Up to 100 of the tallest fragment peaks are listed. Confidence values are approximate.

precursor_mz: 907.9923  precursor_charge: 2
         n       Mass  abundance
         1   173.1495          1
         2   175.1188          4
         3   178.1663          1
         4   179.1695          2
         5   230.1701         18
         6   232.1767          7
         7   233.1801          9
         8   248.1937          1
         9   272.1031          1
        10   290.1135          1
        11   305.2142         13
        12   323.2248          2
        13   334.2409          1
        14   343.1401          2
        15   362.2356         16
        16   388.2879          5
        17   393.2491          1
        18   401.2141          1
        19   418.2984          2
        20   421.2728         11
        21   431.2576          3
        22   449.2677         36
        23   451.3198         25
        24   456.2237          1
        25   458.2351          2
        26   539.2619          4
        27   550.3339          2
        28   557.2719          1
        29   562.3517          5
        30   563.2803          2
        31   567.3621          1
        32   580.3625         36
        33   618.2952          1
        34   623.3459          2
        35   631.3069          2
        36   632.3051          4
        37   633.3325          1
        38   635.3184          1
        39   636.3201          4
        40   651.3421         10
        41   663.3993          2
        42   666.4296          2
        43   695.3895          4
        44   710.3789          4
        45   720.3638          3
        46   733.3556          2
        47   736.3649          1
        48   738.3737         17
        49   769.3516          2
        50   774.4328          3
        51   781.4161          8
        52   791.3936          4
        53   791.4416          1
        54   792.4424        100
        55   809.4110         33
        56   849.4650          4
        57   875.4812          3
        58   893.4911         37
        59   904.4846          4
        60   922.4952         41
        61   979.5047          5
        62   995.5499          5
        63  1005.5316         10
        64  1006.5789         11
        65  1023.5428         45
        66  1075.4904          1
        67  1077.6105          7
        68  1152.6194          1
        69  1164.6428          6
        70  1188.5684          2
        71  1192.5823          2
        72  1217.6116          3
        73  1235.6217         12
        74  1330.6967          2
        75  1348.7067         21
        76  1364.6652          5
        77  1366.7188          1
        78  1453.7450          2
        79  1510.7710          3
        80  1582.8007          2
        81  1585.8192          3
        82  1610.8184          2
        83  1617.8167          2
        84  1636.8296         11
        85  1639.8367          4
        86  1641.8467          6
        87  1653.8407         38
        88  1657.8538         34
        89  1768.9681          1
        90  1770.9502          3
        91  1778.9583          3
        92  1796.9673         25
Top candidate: (+304.21)-GSW(+15.99)SALTPDEK(+304.21) 0.90
Mass error: -0.4 ppm
Explained intensity: 69%
Backbone bonds with an ion: 10 of 10
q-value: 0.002
Protein: Cytochrome c oxidase subunit 4 (LOC103060447, A0A9F2KVP4)
Organism: Python bivittatus
Neutral mass: 1813.970 Da
Ion assignments: 451.3198: y1, 580.3625: y2, 695.3895: y3, 792.4424: y4, 893.4911: y5, 1006.5789: y6, 1077.6105: y7, 1164.6428: y8, 1366.7188: y9, 1453.7450: y10, 362.2356: b1, 449.2677: b2, 651.3421: b3, 738.3737: b4, 809.4110: b5, 922.4952: b6, 1023.5428: b7, 1235.6217: b9, 1364.6652: b10, 562.3517: y2-H2O, 774.4328: y4-H2O, 875.4812: y5-H2O, 1348.7067: y9-H2O, 431.2576: b2-H2O, 633.3325: b3-H2O, 720.3638: b4-H2O, 791.3936: b5-H2O, 904.4846: b6-H2O, 1005.5316: b7-H2O, 1217.6116: b9-H2O, 334.2409: a1, 421.2728: a2, 623.3459: a3, 710.3789: a4, 781.4161: a5, 995.5499: a7, 272.1031: internal SW(+15.99)-H2O, 290.1135: internal SW(+15.99), 305.2142: intact tag

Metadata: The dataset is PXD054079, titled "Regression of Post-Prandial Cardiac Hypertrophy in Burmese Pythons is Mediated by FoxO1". The specimen is from Python bivittatus. Peptides were generated by digestion with trypsin. MS/MS acquired on Q Exactive HF-X. Where isotope peaks gave a fragment's charge, it was converted to its singly charged m/z.